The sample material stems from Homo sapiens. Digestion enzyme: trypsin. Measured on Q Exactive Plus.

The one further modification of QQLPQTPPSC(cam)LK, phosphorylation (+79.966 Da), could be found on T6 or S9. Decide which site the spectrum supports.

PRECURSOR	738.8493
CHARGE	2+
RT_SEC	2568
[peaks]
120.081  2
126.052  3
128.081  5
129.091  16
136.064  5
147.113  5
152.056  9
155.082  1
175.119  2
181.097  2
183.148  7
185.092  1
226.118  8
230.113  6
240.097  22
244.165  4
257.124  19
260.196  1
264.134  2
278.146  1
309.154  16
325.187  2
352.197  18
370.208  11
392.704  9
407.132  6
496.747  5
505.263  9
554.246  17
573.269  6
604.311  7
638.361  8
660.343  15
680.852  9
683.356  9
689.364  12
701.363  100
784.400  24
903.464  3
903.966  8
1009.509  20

The modification resides on T6; written in full, QQLPQT(ph)PPSC(cam)LK. Localization to T6 is in line with y5 at 604.311 and y6 at 701.363; localization to S9 is not.

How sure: 0.99
Fragment ions:
- 701.363: y6
- 784.400: y7-H3PO4
- 240.097: b2-NH3
- 1009.509: y9-H3PO4
- 257.124: b2
- 352.197: b3-H2O
- 554.246: y9(2+)
- 370.208: b3
- 683.356: y6-H2O
- 505.263: y9-H3PO4(2+)
- 392.704: y7-H3PO4(2+)
- 226.118: internal-PQ
- 604.311: y5
- 407.132: internal-PQT(ph)
- 147.113: y1
- 260.196: y2
- 185.092: internal-PS